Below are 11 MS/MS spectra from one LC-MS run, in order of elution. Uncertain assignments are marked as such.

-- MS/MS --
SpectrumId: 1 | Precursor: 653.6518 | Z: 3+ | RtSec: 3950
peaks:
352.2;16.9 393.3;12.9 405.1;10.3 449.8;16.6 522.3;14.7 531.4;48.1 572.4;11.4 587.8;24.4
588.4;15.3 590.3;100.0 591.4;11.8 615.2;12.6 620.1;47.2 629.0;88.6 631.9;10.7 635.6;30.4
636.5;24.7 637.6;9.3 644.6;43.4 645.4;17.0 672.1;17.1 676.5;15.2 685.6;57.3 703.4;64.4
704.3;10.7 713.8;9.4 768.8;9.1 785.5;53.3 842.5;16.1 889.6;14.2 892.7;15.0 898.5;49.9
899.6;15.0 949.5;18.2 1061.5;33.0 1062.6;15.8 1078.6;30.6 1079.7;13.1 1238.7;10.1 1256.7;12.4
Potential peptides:
- RQEEELLN[+0.9840]GGEIGQETR	95%
Mods: deamidation on N8 | Share of listed intensity explained: 72% | Bond coverage: 9 of 16 | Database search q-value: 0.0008 | From protein: Aspartyl/glutamyl-tRNA(Asn/Gln) amidotransferase subunit B (gatB, A6QIC7) | Measured neutral mass: 1957.934 Da | Stretches of unproven order: R1-E5, N8-G9, G10-E11, T16-R17
Peaks accounted for: 352.2 [y_6^2] | 393.3 [b_6^2] | 405.1 [y_3] | 449.8 [b_7^2] | 522.3 [y_10-18^2] | 531.4 [y_10^2] | 587.8 [y_11^2] | 590.3 [y_5] | 591.4 [y_5 M+1] | 629.0 [b_11^2] | 644.6 [y_12^2] | 676.5 [b_12-18^2] | 685.6 [b_12^2] | 703.4 [y_6] | 704.3 [y_6 M+1] | 713.8 [b_13^2] | 785.5 [b_6] | 842.5 [b_15^2] | 889.6 [y_8] | 898.5 [b_7] | 899.6 [b_7 M+1] | 1061.5 [y_10] | 1062.6 [y_10 M+1] | 1256.7 [b_11]

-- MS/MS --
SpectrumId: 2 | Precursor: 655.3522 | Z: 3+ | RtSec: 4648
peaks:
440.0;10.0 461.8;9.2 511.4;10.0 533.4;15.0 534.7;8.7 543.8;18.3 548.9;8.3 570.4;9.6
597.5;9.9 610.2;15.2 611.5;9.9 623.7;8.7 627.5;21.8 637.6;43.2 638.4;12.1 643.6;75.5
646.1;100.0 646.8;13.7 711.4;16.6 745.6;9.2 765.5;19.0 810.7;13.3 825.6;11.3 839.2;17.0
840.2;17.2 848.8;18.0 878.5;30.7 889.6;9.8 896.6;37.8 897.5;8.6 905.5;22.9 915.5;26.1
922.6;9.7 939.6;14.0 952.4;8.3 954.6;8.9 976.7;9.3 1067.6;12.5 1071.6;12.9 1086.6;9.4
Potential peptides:
- K[+8.0142]DAVNTGAIFNNTNEVLK[+8.0142]	99%
Mods: a heavy SILAC label on K1 and a heavy SILAC label on K18 | Share of listed intensity explained: 38% | Bond coverage: 6 of 17 | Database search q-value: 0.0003 | Measured neutral mass: 1963.035 Da | Stretches of unproven order: K1-T6, G7-A8, T13-K18
Peaks accounted for: 440.0 [b_9^2] | 543.8 [y_9^2] | 570.4 [b_11^2] | 637.6 [b_6] | 638.4 [b_6 M+1] | 711.4 [y_6] | 765.5 [b_8] | 825.6 [y_7] | 840.2 [b_16-18^2] | 878.5 [b_9] | 896.6 [b_17-18^2] | 905.5 [b_17^2 or y_17-18^2] | 922.6 [y_8-17] | 939.6 [y_8] | 1086.6 [y_9]

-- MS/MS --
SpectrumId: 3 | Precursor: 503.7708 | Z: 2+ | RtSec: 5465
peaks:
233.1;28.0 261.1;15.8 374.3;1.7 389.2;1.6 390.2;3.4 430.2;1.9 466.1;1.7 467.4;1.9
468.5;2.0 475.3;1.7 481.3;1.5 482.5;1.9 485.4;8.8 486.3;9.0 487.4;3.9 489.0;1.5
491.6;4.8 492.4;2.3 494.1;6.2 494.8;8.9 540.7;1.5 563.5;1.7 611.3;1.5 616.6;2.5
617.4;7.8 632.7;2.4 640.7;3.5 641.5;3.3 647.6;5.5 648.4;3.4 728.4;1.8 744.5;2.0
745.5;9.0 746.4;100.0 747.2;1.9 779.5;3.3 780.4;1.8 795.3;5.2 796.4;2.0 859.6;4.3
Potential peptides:
- FIEDFSIK[+8.0142]	60%
- anything else	40%
Measured neutral mass: 1005.527 Da
Peaks accounted for: 233.1 [a_2] | 261.1 [b_2] | 390.2 [b_3] | 485.4 [y_4-17] | 494.8 [precursor-18^2] | 617.4 [y_5] | 746.4 [y_6] | 747.2 [y_6 M+1]

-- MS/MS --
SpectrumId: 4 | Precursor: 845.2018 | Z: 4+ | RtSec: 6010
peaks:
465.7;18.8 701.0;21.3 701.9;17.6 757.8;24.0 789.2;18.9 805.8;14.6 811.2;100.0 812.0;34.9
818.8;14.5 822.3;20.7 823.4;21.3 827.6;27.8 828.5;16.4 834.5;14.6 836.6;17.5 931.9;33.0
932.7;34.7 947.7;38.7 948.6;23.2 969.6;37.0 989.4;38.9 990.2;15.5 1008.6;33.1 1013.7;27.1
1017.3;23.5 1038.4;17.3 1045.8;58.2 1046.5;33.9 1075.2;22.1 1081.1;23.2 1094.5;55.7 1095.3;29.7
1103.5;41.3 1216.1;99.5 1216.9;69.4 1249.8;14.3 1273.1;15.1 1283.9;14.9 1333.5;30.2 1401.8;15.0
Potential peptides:
- HQKPTQLN[+0.9840]PEGGILETEAAIHVSNVQLLDPK	40%
- HQKPTQLNPEGGILETEAAIHVSNVQLLDPK selected as M+1	15%
- HQKPTQ[+0.9840]LNPEGGILETEAAIHVSNVQLLDPK	10%
- HQ[+0.9840]KPTQLNPEGGILETEAAIHVSNVQLLDPK	10%
- anything else	25%
From protein: Large ribosomal subunit protein uL24 (rplX, A6QJ81) | Measured neutral mass: 3376.778 Da
Peaks accounted for, assuming the first: 789.2 [b_22^3] | 811.2 [y_23^3] | 822.3 [b_15^2] | 932.7 [y_17^2] | 969.6 [b_27^3] | 989.4 [y_18^2] | 1008.6 [b_19^2] | 1013.7 [y_9] | 1038.4 [y_29^3] | 1081.1 [y_30^3] | 1216.1 [y_23^2] | 1249.8 [y_11] | 1273.1 [y_24^2] | 1283.9 [b_24^2] | 1333.5 [b_25^2] | 1401.8 [b_13]

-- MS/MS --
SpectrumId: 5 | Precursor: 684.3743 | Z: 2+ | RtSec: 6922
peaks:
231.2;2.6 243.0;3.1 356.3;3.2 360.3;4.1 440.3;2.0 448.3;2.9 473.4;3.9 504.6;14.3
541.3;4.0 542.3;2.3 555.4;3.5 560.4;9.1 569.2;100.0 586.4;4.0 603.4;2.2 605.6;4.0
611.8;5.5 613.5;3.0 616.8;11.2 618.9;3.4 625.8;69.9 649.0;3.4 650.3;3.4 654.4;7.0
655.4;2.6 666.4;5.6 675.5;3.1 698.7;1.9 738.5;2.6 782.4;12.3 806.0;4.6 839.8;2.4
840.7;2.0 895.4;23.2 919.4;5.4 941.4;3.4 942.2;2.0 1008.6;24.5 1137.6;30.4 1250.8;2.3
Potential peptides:
- R[+10.0083]GDGAESVIIELV	90%
Mods: a heavy SILAC label on R1 | Share of listed intensity explained: 77% | Bond coverage: 5 of 12 | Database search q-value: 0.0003 | From protein: Large ribosomal subunit protein bL17 (rplQ, A6QJ65) | Measured neutral mass: 1366.734 Da | Stretches of unproven order: R1-V8
Peaks accounted for: 231.2 [y_2] | 360.3 [y_3] | 448.3 [b_9^2] | 473.4 [y_4] | 560.4 [b_11-18^2] | 569.2 [b_11^2] | 586.4 [y_5] | 616.8 [b_12-18^2] | 625.8 [b_12^2] | 666.4 [b_7-17] | 675.5 [precursor-18^2] | 782.4 [b_8] | 895.4 [b_9] | 1008.6 [b_10] | 1137.6 [b_11] | 1250.8 [b_12]

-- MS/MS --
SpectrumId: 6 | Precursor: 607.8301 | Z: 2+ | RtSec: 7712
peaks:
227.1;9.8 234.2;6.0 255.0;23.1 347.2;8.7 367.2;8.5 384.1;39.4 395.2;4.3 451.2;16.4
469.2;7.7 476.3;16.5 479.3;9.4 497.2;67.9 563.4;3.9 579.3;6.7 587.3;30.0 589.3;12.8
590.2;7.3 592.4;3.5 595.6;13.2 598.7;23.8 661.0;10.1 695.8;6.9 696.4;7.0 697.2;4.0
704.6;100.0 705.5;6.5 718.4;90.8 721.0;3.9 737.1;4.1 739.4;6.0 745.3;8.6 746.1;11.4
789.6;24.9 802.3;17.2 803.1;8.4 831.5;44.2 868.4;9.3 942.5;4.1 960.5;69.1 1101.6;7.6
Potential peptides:
- [+26.0157]-IDELIEEISK	75%
- anything else	25%
Measured neutral mass: 1213.646 Da
Peaks accounted for: 227.1 [a_2] | 234.2 [y_2] | 255.0 [b_2] | 347.2 [y_3] | 384.1 [b_3] | 469.2 [a_4] | 476.3 [y_4] | 479.3 [b_4-18] | 497.2 [b_4] | 592.4 [b_5-18] | 598.7 [precursor-18^2] | 718.4 [y_6] | 739.4 [b_6] | 831.5 [y_7] | 868.4 [b_7] | 942.5 [y_8-18] | 960.5 [y_8]

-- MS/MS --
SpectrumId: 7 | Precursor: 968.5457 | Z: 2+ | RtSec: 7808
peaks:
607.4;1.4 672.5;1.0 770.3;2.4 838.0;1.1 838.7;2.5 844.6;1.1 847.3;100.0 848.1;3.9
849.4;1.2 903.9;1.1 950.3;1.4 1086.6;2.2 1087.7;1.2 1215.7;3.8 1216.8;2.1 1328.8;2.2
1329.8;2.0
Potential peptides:
- ELPGPIIENQTALIDALK selected as M+1	90%
Mods: none | Share of listed intensity explained: 91% | Bond coverage: 7 of 17 | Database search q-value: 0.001 | From protein: Uncharacterized protein (NWMN_0188, A0A0H3K6J0) | Measured neutral mass: 1935.077 Da (M+1 peak) | Stretches of unproven order: E1-L2, P3-G4, P5-I6, N9-Q10, T11-A12, L13-K18
Peaks accounted for: 607.4 [b_6] | 672.5 [y_6] | 770.3 [y_14^2] | 844.6 [y_8] | 847.3 [y_16^2] | 1086.6 [y_10] | 1087.7 [y_10 M+1] | 1215.7 [y_11] | 1216.8 [y_11 M+1] | 1328.8 [y_12] | 1329.8 [y_12 M+1]

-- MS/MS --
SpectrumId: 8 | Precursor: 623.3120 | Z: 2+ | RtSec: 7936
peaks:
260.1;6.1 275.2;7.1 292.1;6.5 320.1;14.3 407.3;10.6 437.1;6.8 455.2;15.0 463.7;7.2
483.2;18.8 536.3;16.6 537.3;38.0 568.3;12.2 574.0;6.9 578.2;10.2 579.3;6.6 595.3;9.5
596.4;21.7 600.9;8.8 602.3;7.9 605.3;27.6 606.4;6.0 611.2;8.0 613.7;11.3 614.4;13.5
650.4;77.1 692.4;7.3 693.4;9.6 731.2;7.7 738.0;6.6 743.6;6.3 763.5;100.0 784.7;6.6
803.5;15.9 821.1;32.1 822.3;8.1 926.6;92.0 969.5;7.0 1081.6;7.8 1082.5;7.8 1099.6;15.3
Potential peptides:
- N[+0.9840]GFYLNEFLK	98%
Mods: deamidation on N1 | Share of listed intensity explained: 72% | Bond coverage: 8 of 9 | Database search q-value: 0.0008 | From protein: Uncharacterized protein (NWMN_0850, A0A0H3KFD6) | Measured neutral mass: 1244.609 Da | Stretches of unproven order: N1-G2
Peaks accounted for: 260.1 [y_2] | 292.1 [a_3] | 320.1 [b_3] | 407.3 [y_3] | 455.2 [a_4] | 463.7 [y_7^2] | 483.2 [b_4] | 536.3 [y_4] | 537.3 [y_8^2] | 568.3 [a_5] | 596.4 [b_5] | 614.4 [precursor-18^2] | 650.4 [y_5] | 692.4 [b_6-18] | 693.4 [b_6-17] | 763.5 [y_6] | 926.6 [y_7] | 969.5 [b_8-17] | 1081.6 [b_9-18] | 1082.5 [b_9-17] | 1099.6 [b_9]

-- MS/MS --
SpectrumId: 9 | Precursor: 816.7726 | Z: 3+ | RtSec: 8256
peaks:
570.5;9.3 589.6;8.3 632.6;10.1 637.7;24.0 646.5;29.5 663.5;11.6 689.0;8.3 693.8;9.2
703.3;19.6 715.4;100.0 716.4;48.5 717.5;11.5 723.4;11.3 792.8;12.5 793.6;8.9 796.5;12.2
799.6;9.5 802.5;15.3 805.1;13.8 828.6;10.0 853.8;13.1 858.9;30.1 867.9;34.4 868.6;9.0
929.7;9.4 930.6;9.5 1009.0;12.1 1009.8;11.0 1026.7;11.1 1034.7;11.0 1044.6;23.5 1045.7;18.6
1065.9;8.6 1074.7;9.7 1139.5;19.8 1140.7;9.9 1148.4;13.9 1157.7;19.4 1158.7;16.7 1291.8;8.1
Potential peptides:
- AK[+8.0142]QDVIELEGTVLDTLPNAMFK[+8.0142]	90%
Mods: a heavy SILAC label on K2 and a heavy SILAC label on K22 | Share of listed intensity explained: 53% | Bond coverage: 7 of 21 | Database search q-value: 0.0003 | From protein: Translation initiation factor IF-1 (infA, A6QJ70) | Measured neutral mass: 2447.296 Da | Stretches of unproven order: A1-I6, E7-E9, G10-V12, P17-K22
Peaks accounted for: 646.5 [b_12^2 or b_6-17] | 663.5 [b_6] | 703.3 [b_13^2] | 715.4 [y_6] | 716.4 [y_6 M+1] | 828.6 [y_7] | 867.9 [b_16^2] | 929.7 [y_8] | 1034.7 [b_9] | 1044.6 [y_9] | 1045.7 [y_9 M+1] | 1157.7 [y_10] | 1158.7 [y_10 M+1] | 1291.8 [b_12]

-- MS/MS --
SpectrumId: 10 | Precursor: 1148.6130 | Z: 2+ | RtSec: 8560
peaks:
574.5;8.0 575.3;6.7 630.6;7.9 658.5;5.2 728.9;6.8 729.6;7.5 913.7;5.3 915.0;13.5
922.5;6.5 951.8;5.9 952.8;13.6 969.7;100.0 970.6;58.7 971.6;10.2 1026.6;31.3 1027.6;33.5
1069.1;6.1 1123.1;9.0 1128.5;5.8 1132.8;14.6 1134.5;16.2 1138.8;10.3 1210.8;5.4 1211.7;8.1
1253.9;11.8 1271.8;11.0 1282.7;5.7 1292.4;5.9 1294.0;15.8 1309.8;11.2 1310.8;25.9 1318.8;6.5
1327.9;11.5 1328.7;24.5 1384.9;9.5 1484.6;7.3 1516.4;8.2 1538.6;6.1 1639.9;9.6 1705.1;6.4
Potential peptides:
- [+57.0215]-SIEEIVANLDSVPANIQTAVR	35%
- anything else	65%
Measured neutral mass: 2295.211 Da
Peaks accounted for: 574.5 [y_5] | 913.7 [b_8] | 951.8 [y_9-18] | 969.7 [y_9] | 970.6 [y_9 M+1] | 1026.6 [b_9] | 1138.8 [y_11-17] | 1210.8 [b_11-18] | 1211.7 [b_11-17] | 1253.9 [y_12-17] | 1309.8 [b_12-18] | 1310.8 [b_12-17] | 1327.9 [b_12] | 1705.1 [b_16-18]

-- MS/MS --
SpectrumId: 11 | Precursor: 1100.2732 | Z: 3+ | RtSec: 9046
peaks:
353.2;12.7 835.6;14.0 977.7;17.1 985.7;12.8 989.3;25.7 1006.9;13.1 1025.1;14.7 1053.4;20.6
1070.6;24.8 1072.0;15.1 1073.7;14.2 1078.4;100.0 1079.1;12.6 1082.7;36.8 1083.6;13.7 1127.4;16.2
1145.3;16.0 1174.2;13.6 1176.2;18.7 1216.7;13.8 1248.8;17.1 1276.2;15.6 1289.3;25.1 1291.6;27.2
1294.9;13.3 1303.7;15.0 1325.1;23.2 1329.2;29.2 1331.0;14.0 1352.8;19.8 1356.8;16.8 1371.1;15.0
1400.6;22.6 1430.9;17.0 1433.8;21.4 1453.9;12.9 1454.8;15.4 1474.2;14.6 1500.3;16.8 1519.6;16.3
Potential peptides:
- [+26.0157]-LAAAFAAGSPVVLKPSEETPFAAVILAEIFDK	30%
- anything else	70%
Measured neutral mass: 3297.798 Da
Peaks accounted for: 353.2 [b_4] | 835.6 [y_7] | 989.3 [y_18^2] | 1006.9 [y_29^3] | 1053.4 [y_19^2] | 1176.2 [b_24^2] | 1289.3 [b_26^2] | 1325.1 [b_27^2] | 1329.2 [y_25^2] | 1400.6 [y_27^2] | 1433.8 [y_13] | 1474.2 [y_28^2] | 1500.3 [y_29-18^2] | 1519.6 [b_30^2]

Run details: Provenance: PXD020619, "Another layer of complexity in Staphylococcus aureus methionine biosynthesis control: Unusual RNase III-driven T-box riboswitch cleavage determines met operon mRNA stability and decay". Species sampled: Staphylococcus aureus subsp. aureus str. Newman. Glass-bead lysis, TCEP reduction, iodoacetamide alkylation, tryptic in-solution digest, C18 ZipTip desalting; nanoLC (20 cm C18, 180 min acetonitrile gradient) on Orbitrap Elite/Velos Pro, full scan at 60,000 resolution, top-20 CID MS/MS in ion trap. Protease used: trypsin. Spectra were acquired by CID fragmentation. The fragment scans are low resolution (about ±0.5 m/z).